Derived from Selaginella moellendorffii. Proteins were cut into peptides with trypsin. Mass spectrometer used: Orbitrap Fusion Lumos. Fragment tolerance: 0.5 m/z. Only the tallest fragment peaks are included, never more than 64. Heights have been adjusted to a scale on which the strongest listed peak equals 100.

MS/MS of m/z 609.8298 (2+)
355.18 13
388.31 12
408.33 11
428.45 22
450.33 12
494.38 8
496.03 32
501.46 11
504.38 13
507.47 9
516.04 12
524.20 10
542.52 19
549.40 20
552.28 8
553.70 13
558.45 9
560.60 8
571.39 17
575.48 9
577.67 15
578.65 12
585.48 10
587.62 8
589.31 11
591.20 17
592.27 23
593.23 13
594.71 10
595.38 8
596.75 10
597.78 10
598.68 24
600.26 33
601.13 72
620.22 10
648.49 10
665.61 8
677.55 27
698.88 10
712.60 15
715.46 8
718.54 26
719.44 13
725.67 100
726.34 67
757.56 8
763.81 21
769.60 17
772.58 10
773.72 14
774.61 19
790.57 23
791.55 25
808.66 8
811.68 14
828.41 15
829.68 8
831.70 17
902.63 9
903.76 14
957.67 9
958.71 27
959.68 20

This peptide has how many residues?
It contains 10 residues.

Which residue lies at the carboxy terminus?
Arginine, written R.

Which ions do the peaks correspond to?
450.33 is y3, 549.40 is y4, 677.55 is y5, 790.57 is y6, 903.76 is y7, 496.03 is y8 2+, 542.52 is b5, 769.60 is b7, 601.13 is precursor-H2O 2+

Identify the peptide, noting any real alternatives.
1. DLSLLQVQM[Oxidation]R (99%)

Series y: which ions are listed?
y3, y4, y5, y6, y7 and y8.

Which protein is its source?
Uncharacterized protein (SELMODRAFT_94950, D8RJ94), residues 118 to 127 (shared; other genes: 1).

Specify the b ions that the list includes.
b5 and b7.